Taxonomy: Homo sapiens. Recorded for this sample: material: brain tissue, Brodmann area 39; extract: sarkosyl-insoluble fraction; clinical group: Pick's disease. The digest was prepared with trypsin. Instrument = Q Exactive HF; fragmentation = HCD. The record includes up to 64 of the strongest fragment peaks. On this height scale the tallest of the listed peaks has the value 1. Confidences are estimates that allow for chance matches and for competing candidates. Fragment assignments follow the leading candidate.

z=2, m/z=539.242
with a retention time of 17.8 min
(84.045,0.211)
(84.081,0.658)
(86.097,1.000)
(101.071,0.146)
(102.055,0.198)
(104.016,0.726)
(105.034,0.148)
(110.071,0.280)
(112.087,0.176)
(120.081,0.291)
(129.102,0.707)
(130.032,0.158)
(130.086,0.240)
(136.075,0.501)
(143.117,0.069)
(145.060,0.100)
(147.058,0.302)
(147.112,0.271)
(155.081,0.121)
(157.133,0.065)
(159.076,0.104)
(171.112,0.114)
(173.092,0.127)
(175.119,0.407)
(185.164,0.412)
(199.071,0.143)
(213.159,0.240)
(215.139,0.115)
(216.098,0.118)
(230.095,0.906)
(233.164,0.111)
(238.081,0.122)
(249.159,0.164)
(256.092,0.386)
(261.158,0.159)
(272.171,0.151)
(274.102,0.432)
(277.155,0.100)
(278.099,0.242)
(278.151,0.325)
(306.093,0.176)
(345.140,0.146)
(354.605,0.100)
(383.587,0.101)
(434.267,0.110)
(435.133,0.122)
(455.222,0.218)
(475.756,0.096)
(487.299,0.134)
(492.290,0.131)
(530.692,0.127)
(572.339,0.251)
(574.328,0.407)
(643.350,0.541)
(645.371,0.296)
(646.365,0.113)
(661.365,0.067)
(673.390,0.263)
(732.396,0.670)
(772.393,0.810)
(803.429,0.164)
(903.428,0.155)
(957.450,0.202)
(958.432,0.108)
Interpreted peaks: 175.119 [y1 +R], 272.171 [y2 +P], 643.350 [y7], 772.393 [y8 +E], 903.428 [y9 +M], 306.093 [b2 +C(pam)M], 435.133 [b3 +E], 147.058 [a1], 278.099 [a2], 84.045 [E-18 immonium], 86.097 [L/I immonium], 102.055 [E immonium], 112.087 [R-17 immonium]
Proposed peptide: C(pam)MEGGLSGPR 0.99
Intensity explained: 27%; Cleavages seen: 5 of 9; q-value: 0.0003